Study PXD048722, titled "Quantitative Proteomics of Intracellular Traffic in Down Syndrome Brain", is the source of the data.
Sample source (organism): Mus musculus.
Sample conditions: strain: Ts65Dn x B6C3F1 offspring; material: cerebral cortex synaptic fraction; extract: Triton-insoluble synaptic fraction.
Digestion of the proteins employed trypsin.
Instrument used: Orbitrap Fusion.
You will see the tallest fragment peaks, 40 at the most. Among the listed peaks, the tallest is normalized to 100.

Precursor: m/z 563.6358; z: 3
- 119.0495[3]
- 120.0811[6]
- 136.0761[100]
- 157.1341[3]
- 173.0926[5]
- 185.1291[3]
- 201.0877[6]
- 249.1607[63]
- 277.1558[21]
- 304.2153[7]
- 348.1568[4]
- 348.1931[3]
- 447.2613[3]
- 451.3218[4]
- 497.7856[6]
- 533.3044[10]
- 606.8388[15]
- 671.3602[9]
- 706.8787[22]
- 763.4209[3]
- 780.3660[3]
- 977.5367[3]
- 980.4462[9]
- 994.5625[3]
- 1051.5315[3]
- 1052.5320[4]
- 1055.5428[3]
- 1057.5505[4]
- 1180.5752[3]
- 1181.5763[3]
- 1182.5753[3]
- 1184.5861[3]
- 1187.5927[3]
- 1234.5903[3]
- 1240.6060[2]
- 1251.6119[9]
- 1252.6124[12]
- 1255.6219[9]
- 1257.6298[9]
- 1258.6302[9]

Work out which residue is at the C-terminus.
Lysine (K)

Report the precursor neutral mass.
1687.886 Da, the result of (m/z minus 1.00728) times 3.

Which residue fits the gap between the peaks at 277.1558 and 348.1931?
The match is alanine (A): gap 71.0373, residue mass 71.0371.

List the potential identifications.
1. YLAEFATGNDRK(+304.21) (firm, 99%)

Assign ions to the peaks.
y1: 451.3218
y2++: 304.2153
y5++: 447.2613
y6: 994.5625
y6++: 497.7856
y7++: 533.3044
y8++: 606.8388
y9++: 671.3602
y10++: 706.8787
y11++: 763.4209
b2: 277.1558
b3: 348.1931
y6-NH3: 977.5367
a2: 249.1607
int. LA-CO: 157.1341
int. AT: 173.0926
int. LA: 185.1291
int. AE: 201.0877
int. AEF: 348.1568
imm. F: 120.0811
imm. Y: 136.0761